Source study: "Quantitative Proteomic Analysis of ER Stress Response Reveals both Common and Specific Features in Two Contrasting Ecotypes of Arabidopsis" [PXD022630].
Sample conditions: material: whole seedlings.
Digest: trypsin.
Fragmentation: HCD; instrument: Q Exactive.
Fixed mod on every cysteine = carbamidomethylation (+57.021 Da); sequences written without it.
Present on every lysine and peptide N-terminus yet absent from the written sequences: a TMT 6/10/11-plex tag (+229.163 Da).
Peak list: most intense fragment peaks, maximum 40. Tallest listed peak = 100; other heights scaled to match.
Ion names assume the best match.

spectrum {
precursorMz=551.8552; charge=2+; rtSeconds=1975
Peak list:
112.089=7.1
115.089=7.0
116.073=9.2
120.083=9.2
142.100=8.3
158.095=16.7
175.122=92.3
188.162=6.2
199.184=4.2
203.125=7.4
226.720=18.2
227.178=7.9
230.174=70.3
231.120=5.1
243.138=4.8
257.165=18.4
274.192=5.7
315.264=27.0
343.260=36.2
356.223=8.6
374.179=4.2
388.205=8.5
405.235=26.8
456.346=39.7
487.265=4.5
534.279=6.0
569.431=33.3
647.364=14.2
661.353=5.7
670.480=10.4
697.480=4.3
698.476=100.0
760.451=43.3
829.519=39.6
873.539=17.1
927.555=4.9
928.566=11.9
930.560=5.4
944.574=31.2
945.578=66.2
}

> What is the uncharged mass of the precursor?
Computed: 1101.696 Da. Method: (m/z − 1.00728) × 2.

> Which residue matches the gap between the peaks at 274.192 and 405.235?
The spacing of 131.043 matches methionine (M), whose residue mass is 131.040.

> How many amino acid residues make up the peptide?
7 residues in total.

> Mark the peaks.
| m/z | ion |
|---|---|
| 112.089 | immonium R-NH3 |
| 158.095 | y1-NH3 |
| 175.122 | y1 |
| 199.184 | internal II-CO |
| 203.125 | internal MV-CO |
| 227.178 | internal II |
| 230.174 | cleaved tag |
| 231.120 | internal MV |
| 243.138 | internal IE |
| 257.165 | y2-NH3 |
| 274.192 | y2 |
| 315.264 | a1 |
| 343.260 | b1 |
| 356.223 | internal IIE |
| 374.179 | internal IEM |
| 388.205 | y3-NH3 |
| 405.235 | y3 |
| 456.346 | b2 |
| 487.265 | internal IIEM |
| 534.279 | y4 |
| 569.431 | b3 |
| 647.364 | y5 |
| 670.480 | a4 |
| 698.476 | b4 |
| 760.451 | y6 |
| 829.519 | b5 |

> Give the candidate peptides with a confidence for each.
IIIEMVR
Match confidence: 99%
Other candidates: none close

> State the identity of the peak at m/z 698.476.
The peak at m/z 698.476 is the ion b4, which here means the first 4 residues (IIIE), charge 1+.

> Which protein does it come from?
phosphoglucomutase (alpha-D-glucose-1,6-bisphosphate-dependent) (AT9943_LOCUS5174, A0A7G2E3S3), residues 614 to 620 (not unique: other genes encoding it, 3).

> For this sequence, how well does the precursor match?
Against the calculated m/z of 551.8464, the error is +15.9 ppm.